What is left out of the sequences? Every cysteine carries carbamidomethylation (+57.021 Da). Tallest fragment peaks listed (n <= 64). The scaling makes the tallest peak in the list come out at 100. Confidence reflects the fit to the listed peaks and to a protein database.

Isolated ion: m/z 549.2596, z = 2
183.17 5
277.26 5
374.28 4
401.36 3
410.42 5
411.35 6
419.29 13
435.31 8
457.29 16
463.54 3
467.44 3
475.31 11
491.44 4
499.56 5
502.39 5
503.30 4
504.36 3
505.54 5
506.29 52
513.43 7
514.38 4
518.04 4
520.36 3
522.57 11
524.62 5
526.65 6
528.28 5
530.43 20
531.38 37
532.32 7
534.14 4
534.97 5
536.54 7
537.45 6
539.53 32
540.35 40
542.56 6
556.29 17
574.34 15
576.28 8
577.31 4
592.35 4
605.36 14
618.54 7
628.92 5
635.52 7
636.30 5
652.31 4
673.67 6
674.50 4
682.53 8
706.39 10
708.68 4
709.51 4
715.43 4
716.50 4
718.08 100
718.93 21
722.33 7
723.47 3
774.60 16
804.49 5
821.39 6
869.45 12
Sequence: EVYTVSDER, 99%
Molecular formula: C46H72N12O19; Precursor error: +0.9 ppm; Matched intensity: 26%; Bond coverage: 5 of 8; Order taken from the database: E1-V2, D7-R9
What each peak is:
- 419.29: y3
- 506.29: y4
- 605.36: y5
- 706.39: y6
- 869.45: y7
- 592.35: b5
- 374.28: b3-H2O
- 475.31: b4-H2O
- 574.34: b5-H2O
- 540.35: p-H2O++

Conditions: The biological source of the sample is Magallana gigas. Recorded for this sample: material: gill mitochondria; extract: phosphoprotein-enriched mitochondrial proteins. Digestion enzyme: trypsin. Fragment tolerance: 0.5 m/z.